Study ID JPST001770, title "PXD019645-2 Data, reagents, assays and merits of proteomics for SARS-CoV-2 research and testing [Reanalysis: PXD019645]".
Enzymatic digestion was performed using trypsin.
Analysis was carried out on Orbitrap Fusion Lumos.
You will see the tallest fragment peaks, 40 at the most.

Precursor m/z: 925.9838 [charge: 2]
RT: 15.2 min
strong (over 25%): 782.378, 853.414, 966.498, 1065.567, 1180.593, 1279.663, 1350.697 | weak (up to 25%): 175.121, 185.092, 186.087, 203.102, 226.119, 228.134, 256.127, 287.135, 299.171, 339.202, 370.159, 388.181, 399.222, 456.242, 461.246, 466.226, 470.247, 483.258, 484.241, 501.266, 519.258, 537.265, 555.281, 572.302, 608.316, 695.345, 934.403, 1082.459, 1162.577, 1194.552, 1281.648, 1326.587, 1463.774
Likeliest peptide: TTANLAVDVIASSFGQTR [near certain, 99%]
PTMs: none; Molecular formula: C79H131N23O28; Mass error: -0.2 ppm; Intensity explained: 86%; Neutral mass: 1849.953 Da; Stretches of unproven order: A3-N4, G15-T17
Labelled peaks: 175.121 [y1]; 185.092 [b2-H2O]; 186.087 [internal AN]; 203.102 [b2]; 228.134 [internal NL]; 256.127 [b3-H2O]; 287.135 [internal TAN]; 299.171 [internal ANL]; 388.181 [b4]; 399.222 [internal LAVD]; 461.246 [y4]; 483.258 [b5-H2O]; 484.241 [b5-NH3]; 501.266 [b5]; 555.281 [b6-NH3]; 572.302 [b6]; 608.316 [y5]; 695.345 [y6]; 782.378 [y7]; 853.414 [y8]; 966.498 [y9]; 1065.567 [y10]; 1162.577 [y11-H2O]; 1180.593 [y11]; 1279.663 [y12]; 1350.697 [y13]; 1463.774 [y14]